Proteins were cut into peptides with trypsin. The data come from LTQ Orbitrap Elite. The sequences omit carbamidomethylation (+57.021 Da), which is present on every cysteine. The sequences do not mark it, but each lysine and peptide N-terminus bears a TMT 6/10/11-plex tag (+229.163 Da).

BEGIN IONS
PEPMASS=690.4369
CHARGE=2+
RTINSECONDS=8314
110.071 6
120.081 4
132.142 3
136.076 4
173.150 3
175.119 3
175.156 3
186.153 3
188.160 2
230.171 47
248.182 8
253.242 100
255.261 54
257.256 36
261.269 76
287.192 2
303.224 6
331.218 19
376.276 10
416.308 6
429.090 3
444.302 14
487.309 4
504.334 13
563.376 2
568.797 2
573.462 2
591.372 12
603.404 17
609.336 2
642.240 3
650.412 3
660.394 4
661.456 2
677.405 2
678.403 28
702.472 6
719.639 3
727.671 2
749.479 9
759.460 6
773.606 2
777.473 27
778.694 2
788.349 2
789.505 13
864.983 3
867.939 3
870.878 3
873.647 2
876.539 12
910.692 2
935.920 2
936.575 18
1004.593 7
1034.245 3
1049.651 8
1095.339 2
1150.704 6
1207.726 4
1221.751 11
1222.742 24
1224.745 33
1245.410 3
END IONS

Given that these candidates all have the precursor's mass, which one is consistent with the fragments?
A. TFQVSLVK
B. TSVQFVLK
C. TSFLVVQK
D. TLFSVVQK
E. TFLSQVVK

D

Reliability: near certain
Matched peaks:
- tag ion, 230.171
- b4, 678.403
- b5, 777.473
- b1, 331.218
- y6, 936.575
- y3, 603.404
- b2, 444.302
- y5, 789.505
- y2, 504.334
- b6, 876.539
- b3, 591.372
- y1, 376.276
- a5, 749.479
- y7, 1049.651
- b7, 1004.593
- b5-H2O, 759.460
- y4, 702.472
- a1, 303.224
- a2, 416.308
- b4-H2O, 660.394
- y2-NH3, 487.309
- imm(F), 120.081
- a4, 650.412
- a3, 563.376